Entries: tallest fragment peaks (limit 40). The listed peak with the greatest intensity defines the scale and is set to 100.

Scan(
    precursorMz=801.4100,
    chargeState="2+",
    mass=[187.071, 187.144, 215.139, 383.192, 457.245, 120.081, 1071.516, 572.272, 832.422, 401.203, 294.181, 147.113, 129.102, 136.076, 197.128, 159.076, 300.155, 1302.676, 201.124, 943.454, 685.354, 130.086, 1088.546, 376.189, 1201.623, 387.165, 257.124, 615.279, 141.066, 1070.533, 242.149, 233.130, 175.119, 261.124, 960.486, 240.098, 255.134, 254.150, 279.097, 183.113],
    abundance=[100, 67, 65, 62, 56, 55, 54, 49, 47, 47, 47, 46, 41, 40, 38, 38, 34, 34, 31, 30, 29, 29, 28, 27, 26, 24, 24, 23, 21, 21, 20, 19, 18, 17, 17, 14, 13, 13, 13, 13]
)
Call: GEITLQQFLDYFK
Reliability: 90%
Elemental formula: C76H112N16O22
Calculated mass: 1600.8137 Da
Precursor mass error: -5.2 ppm
Matched intensity: 85%
Backbone bonds with an ion: 11 of 12
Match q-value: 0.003
Protein's organism: Spodoptera frugiperda
Observed mass: 1600.805 Da
Residues whose order the peaks leave open: G1-E2
Annotated peaks: {"b2": 187.071, "int. IT-28": 187.144, "int. IT": 215.139, "b4-18": 383.192, "y3": 457.245, "Imm-F": 120.081, "y8-17": 1071.516, "y4": 572.272, "y6": 832.422, "b4": 401.203, "y2": 294.181, "y1": 147.113, "y1-18": 129.102, "Imm-Y": 136.076, "int. IT-18": 197.128, "a2": 159.076, "b3": 300.155, "y10": 1302.676, "y7-17": 943.454, "y5": 685.354, "y1-17": 130.086, "y8": 1088.546, "int. FLD": 376.189, "y9": 1201.623, "int. QQ": 257.124, "y8-18": 1070.533, "int. LQ": 242.149, "y7": 960.486, "int. DY": 279.097}

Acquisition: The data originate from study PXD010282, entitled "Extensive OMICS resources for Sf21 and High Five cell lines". The study covers Spodoptera frugiperda and Trichoplusia ni. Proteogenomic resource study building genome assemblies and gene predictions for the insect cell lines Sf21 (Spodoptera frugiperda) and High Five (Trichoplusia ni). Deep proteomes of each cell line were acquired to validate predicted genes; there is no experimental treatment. Digestion enzyme: trypsin. The software merged each recognised isotope cluster into one peak at charge 1.